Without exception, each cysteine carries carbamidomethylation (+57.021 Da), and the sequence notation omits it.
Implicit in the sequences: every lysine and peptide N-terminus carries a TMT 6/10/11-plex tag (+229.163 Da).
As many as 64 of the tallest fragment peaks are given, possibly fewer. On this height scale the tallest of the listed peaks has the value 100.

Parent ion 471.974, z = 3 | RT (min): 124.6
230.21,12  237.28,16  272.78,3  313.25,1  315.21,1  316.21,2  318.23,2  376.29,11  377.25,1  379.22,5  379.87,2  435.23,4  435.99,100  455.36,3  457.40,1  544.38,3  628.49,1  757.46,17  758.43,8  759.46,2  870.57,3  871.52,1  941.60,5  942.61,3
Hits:
1. TLALELAPK (confident)
Monoisotopic mass: 1412.9008 Da
Share of listed intensity explained: 87%
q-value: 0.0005
Species: Homo sapiens
Neutral mass: 1412.900 Da
Peak labels:
- b6 2+, 435.99
- b5, 757.46
- y2 2+, 237.28
- y1, 376.29
- b5 M+1, 758.43
- b7, 941.60
- b5 2+, 379.22
- y3, 544.38
- y2-H2O, 455.36
- b6, 870.57
- b7 M+1, 942.61
- y3 2+, 272.78
- y1 M+1, 377.25
- b6 M+1, 871.52
- b4, 628.49

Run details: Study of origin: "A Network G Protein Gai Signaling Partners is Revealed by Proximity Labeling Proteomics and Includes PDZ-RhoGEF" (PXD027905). Material from Homo sapiens was analysed. Proteolytic enzyme: trypsin. Fragment spectra were generated by CID and measured on Orbitrap Fusion. Low-resolution MS/MS; allow 0.5 m/z on fragment masses.